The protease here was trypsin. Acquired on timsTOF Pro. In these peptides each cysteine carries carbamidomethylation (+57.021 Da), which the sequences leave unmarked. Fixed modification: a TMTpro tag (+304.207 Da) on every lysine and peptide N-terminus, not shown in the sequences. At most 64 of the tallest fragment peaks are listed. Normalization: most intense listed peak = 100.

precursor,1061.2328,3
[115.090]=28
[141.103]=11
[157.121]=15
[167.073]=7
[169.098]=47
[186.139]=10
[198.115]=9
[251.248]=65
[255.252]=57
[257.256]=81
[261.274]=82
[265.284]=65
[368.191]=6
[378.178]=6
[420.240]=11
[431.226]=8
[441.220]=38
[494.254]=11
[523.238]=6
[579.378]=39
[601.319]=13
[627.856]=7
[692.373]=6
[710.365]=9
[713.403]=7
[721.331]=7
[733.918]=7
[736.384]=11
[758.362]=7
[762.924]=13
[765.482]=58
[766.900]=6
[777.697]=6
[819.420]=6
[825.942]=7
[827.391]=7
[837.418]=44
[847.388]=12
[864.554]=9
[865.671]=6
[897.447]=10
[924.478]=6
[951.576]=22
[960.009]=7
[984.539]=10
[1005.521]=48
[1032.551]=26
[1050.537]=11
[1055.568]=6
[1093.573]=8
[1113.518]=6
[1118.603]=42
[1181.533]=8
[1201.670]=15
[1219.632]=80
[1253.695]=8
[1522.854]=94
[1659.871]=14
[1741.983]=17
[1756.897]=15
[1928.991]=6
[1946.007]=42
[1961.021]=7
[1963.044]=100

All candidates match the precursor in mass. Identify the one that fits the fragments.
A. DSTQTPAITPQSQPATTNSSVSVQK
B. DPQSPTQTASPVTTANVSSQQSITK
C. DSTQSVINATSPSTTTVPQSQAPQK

A, namely DSTQTPAITPQSQPATTNSSVSVQK.

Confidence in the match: very high, 99%
Peak assignments:
141.103 internal PA-CO
169.098 internal PA
420.240 b1
579.378 y2
713.403 y11^2
736.384 b4
765.482 y4
819.420 b5-H2O
825.942 y13^2
837.418 b5
864.554 y5
924.478 y15-H2O^2
951.576 y6
1005.521 b7
1032.551 y17^2
1055.568 p-NH3^3
1118.603 b8
1219.632 b9
1253.695 y9
1522.854 y12
1659.871 b13
1756.897 b14
1928.991 b16
1946.007 y16-NH3
1963.044 y16